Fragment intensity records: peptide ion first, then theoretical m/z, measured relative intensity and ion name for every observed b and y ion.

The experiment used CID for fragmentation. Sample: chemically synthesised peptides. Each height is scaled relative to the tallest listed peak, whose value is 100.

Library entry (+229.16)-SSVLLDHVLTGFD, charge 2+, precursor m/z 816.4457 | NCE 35
281.113	1	y2
439.182	2	y4
491.282	25	b7(2+)
503.303	2	b3
540.816	30	b8(2+)
552.266	5	y5
565.298	1	y10(2+)
597.358	23	b9(2+)
614.832	4	y11(2+)
616.387	4	b4
647.882	11	b10(2+)
651.335	2	y6
658.348	2	y12(2+)
676.393	20	b11(2+)
729.471	5	b5
749.927	33	b12(2+)
788.394	100	y7
844.498	14	b6
903.421	3	y8
981.557	8	b7
1016.505	1	y9
1080.625	11	b8
1129.589	2	y10
1193.709	4	b9

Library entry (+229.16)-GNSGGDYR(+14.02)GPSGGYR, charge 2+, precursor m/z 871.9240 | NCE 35
401.235	2	b2
488.267	3	b3
513.759	10	y9(2+)
525.762	1	b8(2+)
545.288	1	b4
602.310	2	b5
636.310	2	y6
671.810	2	y13(2+)
693.331	8	y7
717.336	100	b6
728.832	1	y14(2+)
784.868	4	b14(2+)
863.448	40	y8
880.400	1	b7
1026.512	59	y9
1050.517	4	b8
1107.538	2	b9
1568.729	3	b14

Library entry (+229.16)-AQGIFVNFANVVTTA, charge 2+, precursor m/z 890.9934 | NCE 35
301.207	6	b1
391.219	11	y4
599.371	39	b4
604.330	17	y6
675.367	11	y7
746.440	44	b5
822.436	28	y8
845.508	100	b6
936.479	22	y9
959.551	17	b7
1035.547	11	y10
1106.620	17	b8
1177.657	33	b9
1182.615	11	y11
1291.700	17	b10
1390.768	39	b11
1489.836	22	b12

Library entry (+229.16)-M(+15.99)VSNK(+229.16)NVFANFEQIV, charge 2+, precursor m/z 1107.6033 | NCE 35
624.363	2	b7(2+)
697.897	4	b8(2+)
733.416	7	b9(2+)
790.437	13	b10(2+)
863.971	13	b11(2+)
919.504	4	y14(2+)
928.492	33	b12(2+)
992.522	100	b13(2+)
1034.607	7	b5
1049.064	41	b14(2+)
1066.557	30	y9
1148.650	2	b6
1247.718	9	b7
1394.787	7	b8
1465.824	4	b9

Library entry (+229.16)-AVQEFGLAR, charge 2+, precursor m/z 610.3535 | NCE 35
175.119	5	y1
246.156	2	y2
301.207	29	b1
359.240	1	y3
400.276	29	b2
416.262	7	y4
528.334	21	b3
563.330	100	y5
657.377	92	b4
692.373	13	y6
804.445	20	b5
820.431	30	y7
861.467	44	b6
919.500	39	y8
974.551	37	b7
1045.588	37	b8

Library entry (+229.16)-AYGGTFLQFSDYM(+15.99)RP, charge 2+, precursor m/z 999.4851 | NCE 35
582.270	33	y4
826.430	17	b6
939.514	33	b7
941.953	50	b14(2+)
1067.572	33	b8
1416.700	100	b11

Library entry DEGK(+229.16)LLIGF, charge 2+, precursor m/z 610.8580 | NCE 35
223.108	3	y2
336.192	7	y3
386.724	1	b5(2+)
443.266	23	b6(2+)
449.276	3	y4
488.823	3	y7(2+)
499.808	100	b7(2+)
528.319	18	b8(2+)
562.360	2	y5
659.356	3	b4
772.440	5	b5
885.524	21	b6
998.608	5	b7

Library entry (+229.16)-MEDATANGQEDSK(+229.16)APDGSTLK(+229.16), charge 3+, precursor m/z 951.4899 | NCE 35
361.211	5	b1
367.734	2	y5(2+)
376.276	29	y1
425.248	1	y6(2+)
473.774	8	y7(2+)
489.360	10	y2
490.253	9	b2
509.293	4	y8(2+)
590.407	10	y3
605.280	55	b3
676.317	12	b4
677.440	6	y4
687.922	13	y9(2+)
731.438	81	y10(2+)
734.461	100	y5
777.365	17	b5
788.951	16	y11(2+)
848.402	17	b6
849.488	31	y6
853.472	10	y12(2+)
917.502	7	y13(2+)
946.541	1	y7
953.964	2	b14(2+)
962.445	14	b7
1003.034	14	y15(2+)
1017.578	22	y8
1019.467	9	b8
1038.552	13	y16(2+)
1060.004	70	b16(2+)
1089.076	17	y17(2+)
1124.595	36	y18(2+)
1132.031	5	b18(2+)
1147.525	8	b9
1182.108	2	y19(2+)
1182.555	13	b19(2+)
1239.097	14	b20(2+)
1246.630	12	y20(2+)
1276.568	8	b10
1374.836	7	y9
1391.595	48	b11
1461.868	8	y10
1478.627	2	b12
1576.895	2	y11
1891.017	1	y14
1906.922	1	b14

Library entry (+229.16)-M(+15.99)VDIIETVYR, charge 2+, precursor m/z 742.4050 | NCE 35
538.298	50	y4
591.301	50	b3
893.509	100	y7
946.512	25	b6

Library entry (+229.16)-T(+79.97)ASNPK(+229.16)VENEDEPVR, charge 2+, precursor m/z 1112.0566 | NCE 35
371.240	20	y3
411.184	9	b1
482.221	44	b2
500.283	100	y4
569.253	2	b3
615.310	17	y5
683.296	15	b4
722.386	2	y10(2+)
740.384	1	b9(2+)
744.352	11	y6
770.912	10	y11(2+)
780.349	2	b5
804.905	10	b10(2+)
827.934	6	y12(2+)
858.395	25	y7
862.419	5	b11(2+)
871.450	19	y13(2+)
906.968	58	y14(2+)
926.940	4	b12(2+)
975.467	16	b13(2+)
987.438	20	y8
1025.001	5	b14(2+)
1086.506	11	y9
1137.607	5	b6
1236.675	9	b7
1365.718	8	b8
1443.764	4	y10
1479.761	3	b9
1540.817	54	y11
1608.803	6	b10
1654.860	15	y12
1723.830	48	b11
1741.892	8	y13
1812.929	14	y14
1852.873	11	b12
1949.926	9	b13